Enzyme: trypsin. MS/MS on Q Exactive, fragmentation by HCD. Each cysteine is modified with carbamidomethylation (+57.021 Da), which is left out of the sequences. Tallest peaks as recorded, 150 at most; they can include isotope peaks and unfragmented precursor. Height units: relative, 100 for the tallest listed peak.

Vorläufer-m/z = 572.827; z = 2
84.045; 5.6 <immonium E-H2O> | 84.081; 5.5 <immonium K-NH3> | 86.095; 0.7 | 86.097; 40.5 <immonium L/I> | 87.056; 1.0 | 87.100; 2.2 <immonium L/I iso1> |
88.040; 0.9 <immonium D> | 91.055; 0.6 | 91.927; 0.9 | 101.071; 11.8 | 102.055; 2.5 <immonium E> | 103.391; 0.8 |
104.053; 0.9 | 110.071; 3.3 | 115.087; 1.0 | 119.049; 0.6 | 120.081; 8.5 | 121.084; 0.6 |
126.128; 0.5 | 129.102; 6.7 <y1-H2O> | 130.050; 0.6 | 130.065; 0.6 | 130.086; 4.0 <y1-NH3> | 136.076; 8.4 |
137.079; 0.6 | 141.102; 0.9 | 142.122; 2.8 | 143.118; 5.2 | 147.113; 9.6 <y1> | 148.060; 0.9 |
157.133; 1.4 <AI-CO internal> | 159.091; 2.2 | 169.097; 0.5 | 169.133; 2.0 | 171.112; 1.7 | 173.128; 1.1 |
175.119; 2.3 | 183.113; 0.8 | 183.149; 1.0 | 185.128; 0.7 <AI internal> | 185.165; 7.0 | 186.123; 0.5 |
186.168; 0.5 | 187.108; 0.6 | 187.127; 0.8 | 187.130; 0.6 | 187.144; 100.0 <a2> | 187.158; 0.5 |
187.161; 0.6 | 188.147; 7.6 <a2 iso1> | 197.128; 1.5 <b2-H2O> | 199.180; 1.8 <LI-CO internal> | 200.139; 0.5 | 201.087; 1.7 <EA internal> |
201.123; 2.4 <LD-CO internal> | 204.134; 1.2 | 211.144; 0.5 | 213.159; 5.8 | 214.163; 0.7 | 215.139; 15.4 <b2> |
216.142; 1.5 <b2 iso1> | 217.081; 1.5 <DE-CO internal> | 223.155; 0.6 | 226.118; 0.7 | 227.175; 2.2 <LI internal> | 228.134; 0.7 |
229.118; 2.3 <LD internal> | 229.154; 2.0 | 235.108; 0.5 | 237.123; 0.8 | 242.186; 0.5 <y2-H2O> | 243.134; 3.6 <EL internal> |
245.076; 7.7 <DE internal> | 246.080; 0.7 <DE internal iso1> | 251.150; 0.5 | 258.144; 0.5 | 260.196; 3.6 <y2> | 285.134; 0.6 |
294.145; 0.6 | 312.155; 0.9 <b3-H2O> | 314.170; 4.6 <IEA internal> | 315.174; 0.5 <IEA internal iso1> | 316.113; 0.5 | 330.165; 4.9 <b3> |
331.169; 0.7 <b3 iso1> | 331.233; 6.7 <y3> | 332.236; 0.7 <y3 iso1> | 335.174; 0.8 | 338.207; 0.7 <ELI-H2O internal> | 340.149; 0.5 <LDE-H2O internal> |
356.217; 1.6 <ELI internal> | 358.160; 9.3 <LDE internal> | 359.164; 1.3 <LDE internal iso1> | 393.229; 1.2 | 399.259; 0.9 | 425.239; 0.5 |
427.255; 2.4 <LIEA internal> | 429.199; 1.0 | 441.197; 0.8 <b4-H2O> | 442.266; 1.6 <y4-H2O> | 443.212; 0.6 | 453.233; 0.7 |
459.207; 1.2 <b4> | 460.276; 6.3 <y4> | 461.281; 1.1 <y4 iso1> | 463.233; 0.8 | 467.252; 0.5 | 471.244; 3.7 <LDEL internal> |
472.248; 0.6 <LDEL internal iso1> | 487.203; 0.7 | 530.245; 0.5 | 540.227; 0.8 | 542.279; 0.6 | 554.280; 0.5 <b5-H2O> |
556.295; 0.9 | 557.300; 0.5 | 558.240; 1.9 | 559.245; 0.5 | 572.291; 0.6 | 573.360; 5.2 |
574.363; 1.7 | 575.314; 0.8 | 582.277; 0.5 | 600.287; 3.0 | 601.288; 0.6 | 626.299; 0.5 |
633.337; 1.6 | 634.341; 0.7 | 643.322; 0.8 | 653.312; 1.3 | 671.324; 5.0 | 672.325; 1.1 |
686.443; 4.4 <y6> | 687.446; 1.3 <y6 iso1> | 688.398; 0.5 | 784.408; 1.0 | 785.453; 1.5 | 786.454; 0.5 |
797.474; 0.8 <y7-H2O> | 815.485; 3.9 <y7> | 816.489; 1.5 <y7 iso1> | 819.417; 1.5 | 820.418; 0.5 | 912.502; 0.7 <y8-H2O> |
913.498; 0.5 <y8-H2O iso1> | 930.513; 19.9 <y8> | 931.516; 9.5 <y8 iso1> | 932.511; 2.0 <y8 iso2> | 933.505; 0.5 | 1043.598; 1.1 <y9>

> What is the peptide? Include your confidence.
TLDELIEAIK, 0.99

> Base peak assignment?
Ion a2 is the peak at m/z 187.144: the first 2 residues (TL), charge 1+, minus CO.

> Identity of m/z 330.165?
m/z 330.165 is identified as b3, representing the first 3 residues (TLD), charge 1+.

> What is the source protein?
Methylthioribose-1-phosphate isomerase (gcn, B5Y9H1, Coprothermobacter proteolyticus), residues 33 to 42.